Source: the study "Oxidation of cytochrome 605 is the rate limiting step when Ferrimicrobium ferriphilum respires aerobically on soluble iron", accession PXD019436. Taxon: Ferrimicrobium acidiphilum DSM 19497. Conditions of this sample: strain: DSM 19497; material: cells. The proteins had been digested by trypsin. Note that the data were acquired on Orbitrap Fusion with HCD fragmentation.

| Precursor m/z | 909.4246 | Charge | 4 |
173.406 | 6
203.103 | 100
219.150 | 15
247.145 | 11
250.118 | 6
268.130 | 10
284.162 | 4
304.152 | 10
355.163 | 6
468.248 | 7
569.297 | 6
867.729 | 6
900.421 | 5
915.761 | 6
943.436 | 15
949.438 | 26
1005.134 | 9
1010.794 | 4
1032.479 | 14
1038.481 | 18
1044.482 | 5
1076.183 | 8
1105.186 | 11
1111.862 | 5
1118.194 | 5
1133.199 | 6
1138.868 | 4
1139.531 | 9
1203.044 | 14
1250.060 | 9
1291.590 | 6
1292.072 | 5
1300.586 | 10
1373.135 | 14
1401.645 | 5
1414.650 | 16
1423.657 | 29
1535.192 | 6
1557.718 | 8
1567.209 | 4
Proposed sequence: FVTEM(ox)NSYAQSLGLHHTHYGDPSGVTPSTLSTPS
Estimated probability: 80%
Neutral mass: 3633.669 Da
Assigned peaks:
173.406 | 6 <?>
203.103 | 100 <y2>
219.150 | 15 <a2>
247.145 | 11 <b2>
250.118 | 6 <?>
268.130 | 10 <?>
284.162 | 4 <?>
304.152 | 10 <y3>
355.163 | 6 <?>
468.248 | 7 <?>
569.297 | 6 <?>
867.729 | 6 <?>
900.421 | 5 <?>
915.761 | 6 <b25+++>
943.436 | 15 <?>
949.438 | 26 <b26+++>
1005.134 | 9 <?>
1010.794 | 4 <b28+++>
1032.479 | 14 <?>
1038.481 | 18 <?>
1044.482 | 5 <b29+++>
1076.183 | 8 <?>
1105.186 | 11 <?>
1111.862 | 5 <?>
1118.194 | 5 <?>
1133.199 | 6 <?>
1138.868 | 4 <?>
1139.531 | 9 <?>
1203.044 | 14 <b21++>
1250.060 | 9 <?>
1291.590 | 6 <?>
1292.072 | 5 <?>
1300.586 | 10 <?>
1373.135 | 14 <b25++>
1401.645 | 5 <?>
1414.650 | 16 <b26-H2O++>
1423.657 | 29 <b26++>
1535.192 | 6 <?>
1557.718 | 8 <b14>
1567.209 | 4 <?>